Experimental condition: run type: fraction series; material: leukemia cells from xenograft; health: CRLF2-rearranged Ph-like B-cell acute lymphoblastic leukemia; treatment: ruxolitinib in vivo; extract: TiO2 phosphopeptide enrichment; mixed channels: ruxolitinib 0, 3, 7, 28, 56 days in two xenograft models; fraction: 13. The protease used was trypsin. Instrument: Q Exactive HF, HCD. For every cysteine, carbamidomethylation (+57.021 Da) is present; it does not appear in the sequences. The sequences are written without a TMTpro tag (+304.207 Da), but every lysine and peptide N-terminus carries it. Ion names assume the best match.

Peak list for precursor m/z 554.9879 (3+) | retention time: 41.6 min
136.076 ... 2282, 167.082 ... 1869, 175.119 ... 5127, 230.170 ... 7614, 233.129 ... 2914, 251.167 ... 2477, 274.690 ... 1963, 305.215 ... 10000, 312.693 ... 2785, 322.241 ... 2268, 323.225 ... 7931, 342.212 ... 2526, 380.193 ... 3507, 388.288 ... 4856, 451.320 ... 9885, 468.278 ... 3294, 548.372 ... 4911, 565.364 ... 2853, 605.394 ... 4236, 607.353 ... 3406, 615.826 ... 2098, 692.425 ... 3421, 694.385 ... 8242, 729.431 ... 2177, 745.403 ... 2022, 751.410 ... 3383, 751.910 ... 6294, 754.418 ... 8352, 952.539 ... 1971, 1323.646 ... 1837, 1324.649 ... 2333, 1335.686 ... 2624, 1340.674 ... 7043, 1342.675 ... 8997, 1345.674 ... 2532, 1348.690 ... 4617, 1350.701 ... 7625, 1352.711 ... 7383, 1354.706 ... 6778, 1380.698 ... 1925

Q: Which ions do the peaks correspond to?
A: Y immonium = 136.076, y2(2+) = 274.690, whole tag = 305.215, b2(2+) = 312.693, y1 = 451.320, b1 = 468.278, y2 = 548.372, y3 = 605.394, b2-NH3 = 607.353, y4 = 692.425, b3-NH3 = 694.385, y6 = 952.539

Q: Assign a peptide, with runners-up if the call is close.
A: YRSPYSGPK
Confidence in the match: very strong
Close rivals: n/a

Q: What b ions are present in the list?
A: b1 and b2.

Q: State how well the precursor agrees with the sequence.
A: Against the calculated m/z of 554.9868, the error is +1.9 ppm.